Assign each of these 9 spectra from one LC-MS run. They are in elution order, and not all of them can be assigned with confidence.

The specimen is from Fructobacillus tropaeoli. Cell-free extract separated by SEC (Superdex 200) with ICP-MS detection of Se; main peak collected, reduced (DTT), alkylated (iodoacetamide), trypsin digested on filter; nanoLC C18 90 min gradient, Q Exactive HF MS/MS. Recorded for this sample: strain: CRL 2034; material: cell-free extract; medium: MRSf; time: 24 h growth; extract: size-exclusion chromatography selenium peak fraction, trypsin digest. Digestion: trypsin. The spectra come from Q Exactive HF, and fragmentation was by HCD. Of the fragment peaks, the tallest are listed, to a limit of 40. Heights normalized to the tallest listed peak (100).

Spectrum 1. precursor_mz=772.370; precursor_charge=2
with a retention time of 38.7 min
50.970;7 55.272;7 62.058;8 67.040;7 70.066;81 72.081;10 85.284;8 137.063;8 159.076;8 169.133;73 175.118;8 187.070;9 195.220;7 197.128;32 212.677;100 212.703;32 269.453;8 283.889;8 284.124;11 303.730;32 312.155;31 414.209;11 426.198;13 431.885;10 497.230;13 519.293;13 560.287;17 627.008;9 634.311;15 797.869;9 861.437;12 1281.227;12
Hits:
1. GEPVDNAGAVDSSVAR (confidence 0.90)
Cleavages seen: 5 of 15
Precursor neutral mass: 1542.725 Da
Specificity: one end was not made by the enzyme
What each peak is: 70.066 (immonium P), 312.155 (PVD internal), 634.311 (y6), 426.198 (PVDN internal), 497.230 (PVDNA internal), 861.437 (y9), 284.124 (b3), 72.081 (immonium V), 187.070 (b2), 159.076 (a2), 175.118 (y1)

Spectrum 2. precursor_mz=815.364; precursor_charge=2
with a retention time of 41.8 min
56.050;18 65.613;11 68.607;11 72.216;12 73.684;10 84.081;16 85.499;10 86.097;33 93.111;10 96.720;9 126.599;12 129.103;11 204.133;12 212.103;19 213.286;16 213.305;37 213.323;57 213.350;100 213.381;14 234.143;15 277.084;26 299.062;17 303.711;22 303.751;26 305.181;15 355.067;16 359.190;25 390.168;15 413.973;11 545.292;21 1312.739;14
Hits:
1. M[Oxidation]EITSDSHPFYTGK picked at isotope +1 (confidence 0.50)
2. something unlisted (confidence 0.50)
Precursor neutral mass: 1628.713 Da (M+1 peak)
What each peak is: 86.097 (immonium L/I), 277.084 (b2), 84.081 (immonium K-NH3), 390.168 (b3), 305.181 (y3), 204.133 (y2), 129.103 (y1-H2O)

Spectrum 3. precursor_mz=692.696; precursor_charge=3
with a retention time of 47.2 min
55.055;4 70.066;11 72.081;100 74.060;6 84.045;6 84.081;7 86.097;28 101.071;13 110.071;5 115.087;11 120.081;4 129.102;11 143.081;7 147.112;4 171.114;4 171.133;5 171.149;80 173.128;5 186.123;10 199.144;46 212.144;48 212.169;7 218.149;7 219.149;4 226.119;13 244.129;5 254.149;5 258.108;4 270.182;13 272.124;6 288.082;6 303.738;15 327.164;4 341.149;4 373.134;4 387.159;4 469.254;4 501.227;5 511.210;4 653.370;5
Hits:
1. VVAADDGVQPQTIEAINHAK (confidence 0.55)
2. something unlisted (confidence 0.45)
Precursor neutral mass: 2075.066 Da
What each peak is: 72.081 (immonium V), 171.149 (a2), 199.144 (b2), 86.097 (immonium L/I), 101.071 (immonium Q), 226.119 (QP internal), 270.182 (b3), 70.066 (immonium P), 115.087 (AA-CO internal), 129.102 (y1-H2O), 84.081 (immonium K-NH3), 143.081 (AA internal), 218.149 (y2), 272.124 (DGV internal), 84.045 (immonium E-H2O), 74.060 (y1^2+), 288.082 (DDG internal), 653.370 (y6), 110.071 (immonium H), 147.112 (y1), 373.134 (AADD internal), 258.108 (AAD internal), 469.254 (y4), 171.114 (VA internal), 327.164 (PQT internal)

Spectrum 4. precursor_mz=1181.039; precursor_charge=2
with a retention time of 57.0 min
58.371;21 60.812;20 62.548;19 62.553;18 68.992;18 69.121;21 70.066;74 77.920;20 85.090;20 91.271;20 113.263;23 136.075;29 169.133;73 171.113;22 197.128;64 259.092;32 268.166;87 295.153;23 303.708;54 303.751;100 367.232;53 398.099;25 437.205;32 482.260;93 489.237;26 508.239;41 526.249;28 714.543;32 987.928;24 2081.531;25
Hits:
1. EEPVAVDYPTIGAPGEMDQEGR picked at isotope +1 (confidence 0.60)
2. something unlisted (confidence 0.40)
Precursor neutral mass: 2360.063 Da (M+1 peak)
What each peak is: 482.260 (PVAVD internal), 268.166 (PVA internal), 70.066 (immonium P), 367.232 (PVAV internal), 508.239 (b5-H2O), 259.092 (b2), 437.205 (b4-H2O), 136.075 (immonium Y), 526.249 (b5), 489.237 (y4)

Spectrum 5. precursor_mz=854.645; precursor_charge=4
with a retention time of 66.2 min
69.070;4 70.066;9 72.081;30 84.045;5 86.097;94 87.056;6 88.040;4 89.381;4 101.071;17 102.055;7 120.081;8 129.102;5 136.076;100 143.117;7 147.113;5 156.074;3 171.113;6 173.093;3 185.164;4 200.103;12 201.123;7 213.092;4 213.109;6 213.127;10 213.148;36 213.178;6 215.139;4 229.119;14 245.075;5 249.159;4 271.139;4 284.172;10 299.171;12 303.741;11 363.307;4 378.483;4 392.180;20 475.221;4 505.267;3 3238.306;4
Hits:
1. IDYLTADEEDNYIVAQANTELEDDGSFVHK picked at isotope +1 (confidence 0.60)
2. something unlisted (confidence 0.40)
Precursor neutral mass: 3414.551 Da (M+1 peak)
What each peak is: 136.076 (immonium Y), 86.097 (immonium L/I), 72.081 (immonium V), 392.180 (b3), 101.071 (immonium Q), 229.119 (b2), 299.171 (VAQ internal), 200.103 (AQ internal), 284.172 (y2), 120.081 (immonium F), 201.123 (a2), 143.117 (VA-CO internal), 102.055 (immonium E), 171.113 (VA internal), 87.056 (immonium N), 245.075 (DE internal), 129.102 (y1-H2O), 147.113 (y1), 84.045 (immonium E-H2O), 271.139 (AQA internal), 88.040 (immonium D), 215.139 (LT internal), 505.267 (b4), 173.093 (TA internal)

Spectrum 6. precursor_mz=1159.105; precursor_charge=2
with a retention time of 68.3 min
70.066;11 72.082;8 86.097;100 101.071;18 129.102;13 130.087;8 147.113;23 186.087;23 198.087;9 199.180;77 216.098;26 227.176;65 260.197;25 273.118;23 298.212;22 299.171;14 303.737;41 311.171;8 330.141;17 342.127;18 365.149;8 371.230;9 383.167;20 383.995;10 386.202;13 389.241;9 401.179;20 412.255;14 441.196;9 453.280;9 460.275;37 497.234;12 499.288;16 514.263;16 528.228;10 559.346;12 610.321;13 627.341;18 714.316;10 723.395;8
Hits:
1. IIANSQIDDFVLSPDEVAEIK picked at isotope +1 (confidence 0.99)
Cleavages seen: 10 of 20
Precursor neutral mass: 2316.195 Da (M+1 peak)
What each peak is: 86.097 (immonium L/I), 199.180 (a2), 227.176 (b2), 460.275 (y4), 216.098 (SQ internal), 260.197 (y2), 147.113 (y1), 186.087 (AN internal), 273.118 (ANS internal), 298.212 (b3), 401.179 (ANSQ internal), 101.071 (immonium Q), 342.127 (PDE internal), 627.341 (b6), 330.141 (NSQ internal), 499.288 (b5), 412.255 (b4), 299.171 (IAN internal), 610.321 (b6-NH3), 386.202 (IANS internal), 129.102 (y1-H2O), 559.346 (y5), 70.066 (immonium P), 198.087 (SQ-H2O internal), 441.196 (PDEV internal), 389.241 (y3), 371.230 (y3-H2O), 130.087 (y1-NH3), 723.395 (b7-NH3), 72.082 (immonium V)

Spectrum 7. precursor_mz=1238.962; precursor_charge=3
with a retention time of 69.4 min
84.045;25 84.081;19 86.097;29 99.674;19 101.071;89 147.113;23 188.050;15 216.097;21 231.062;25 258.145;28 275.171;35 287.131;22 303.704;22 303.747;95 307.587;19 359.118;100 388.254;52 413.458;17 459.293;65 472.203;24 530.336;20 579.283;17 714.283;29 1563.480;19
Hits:
1. DDQISQATTGITNALQTGQGNITAAQQVADATAALQK picked at isotope +1 (confidence 0.55)
2. something unlisted (confidence 0.45)
Precursor neutral mass: 3713.864 Da (M+1 peak)
What each peak is: 359.118 (b3), 101.071 (immonium Q), 459.293 (y4), 388.254 (y3), 275.171 (y2), 86.097 (immonium L/I), 258.145 (y2-NH3), 231.062 (b2), 84.045 (immonium Q-NH3), 472.203 (b4), 147.113 (y1), 216.097 (SQ internal), 530.336 (y5), 84.081 (immonium K-NH3)

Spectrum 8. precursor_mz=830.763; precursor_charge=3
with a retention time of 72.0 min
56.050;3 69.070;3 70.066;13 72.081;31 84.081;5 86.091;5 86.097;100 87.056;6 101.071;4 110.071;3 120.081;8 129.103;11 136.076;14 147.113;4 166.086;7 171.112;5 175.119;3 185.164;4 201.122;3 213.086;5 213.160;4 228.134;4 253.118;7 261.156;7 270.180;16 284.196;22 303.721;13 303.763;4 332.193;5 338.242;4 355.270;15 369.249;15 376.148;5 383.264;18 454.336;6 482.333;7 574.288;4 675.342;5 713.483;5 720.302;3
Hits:
1. LGLVVPDYMNVNSIADLTNQANK picked at isotope +1 (confidence 0.90)
Cleavages seen: 9 of 22
Precursor neutral mass: 2489.267 Da (M+1 peak)
What each peak is: 86.097 (immonium L/I), 72.081 (immonium V), 284.196 (b3), 383.264 (b4), 270.180 (GLV internal), 369.249 (GLVV internal), 355.270 (a4), 136.076 (immonium Y), 70.066 (immonium P), 129.103 (y1-H2O), 261.156 (y2), 482.333 (b5), 87.056 (immonium N), 454.336 (a5), 171.112 (b2), 213.086 (PD internal), 376.148 (PDY internal), 675.342 (y6), 84.081 (immonium K-NH3), 332.193 (y3), 147.113 (y1), 574.288 (y5), 185.164 (LV-CO internal), 213.160 (LV internal), 101.071 (immonium Q), 201.122 (SI internal), 720.302 (PDYMNV internal)

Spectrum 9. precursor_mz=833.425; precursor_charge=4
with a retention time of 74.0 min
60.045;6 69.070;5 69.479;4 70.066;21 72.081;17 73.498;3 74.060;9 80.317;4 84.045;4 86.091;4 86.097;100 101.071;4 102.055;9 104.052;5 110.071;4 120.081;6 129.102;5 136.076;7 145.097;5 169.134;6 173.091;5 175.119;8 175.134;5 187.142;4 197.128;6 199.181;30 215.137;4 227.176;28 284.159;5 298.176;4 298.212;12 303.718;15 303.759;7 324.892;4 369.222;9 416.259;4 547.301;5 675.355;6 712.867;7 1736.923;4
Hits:
1. IIAPVTLADESITAAGSTITDDVDFHQMGIAR picked at isotope +2 (confidence 0.60)
2. something unlisted (confidence 0.40)
Precursor neutral mass: 3329.671 Da (M+2 peak)
What each peak is: 86.097 (immonium L/I), 199.181 (a2), 227.176 (b2), 70.066 (immonium P), 72.081 (immonium V), 298.212 (b3), 102.055 (immonium E), 74.060 (immonium T), 175.119 (y1), 197.128 (PV internal), 675.355 (y6), 60.045 (immonium S), 120.081 (immonium F), 169.134 (PV-CO internal), 145.097 (TA-CO internal), 547.301 (y5), 173.091 (TA internal), 104.052 (immonium M), 187.142 (TL-CO internal), 110.071 (immonium H), 416.259 (y4), 215.137 (TL internal), 101.071 (immonium Q), 298.176 (PVT internal), 84.045 (immonium E-H2O)